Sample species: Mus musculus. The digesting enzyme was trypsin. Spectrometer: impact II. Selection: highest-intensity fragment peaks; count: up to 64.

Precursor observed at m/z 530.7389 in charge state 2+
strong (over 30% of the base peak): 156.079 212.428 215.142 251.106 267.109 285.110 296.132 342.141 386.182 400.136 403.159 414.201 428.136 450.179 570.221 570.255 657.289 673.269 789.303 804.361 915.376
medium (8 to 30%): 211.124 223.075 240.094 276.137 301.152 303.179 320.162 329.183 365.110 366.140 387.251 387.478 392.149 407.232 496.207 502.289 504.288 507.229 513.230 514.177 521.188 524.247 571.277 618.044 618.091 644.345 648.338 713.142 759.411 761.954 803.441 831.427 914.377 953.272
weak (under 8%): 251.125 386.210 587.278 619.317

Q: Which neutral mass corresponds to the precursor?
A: 1059.463 Da, from (m/z − 1.00728) × 2.

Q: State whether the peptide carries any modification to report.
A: No modifications to list.

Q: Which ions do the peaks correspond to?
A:
804.361 → y7
657.289 → y6
267.109 → y2-H2O
570.255 → y5
386.182 → b3-H2O
915.376 → y8-NH3
156.079 → y1
240.094 → b2-NH3
513.230 → y4

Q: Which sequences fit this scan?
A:
  QQFSGIDEH	firm, 99%

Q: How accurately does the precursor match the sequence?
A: The m/z should be 530.7383 in theory, so the error is +1.0 ppm.

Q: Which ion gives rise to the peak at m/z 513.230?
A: m/z 513.230, ion y4, the last 4 residues (IDEH), charge 1+.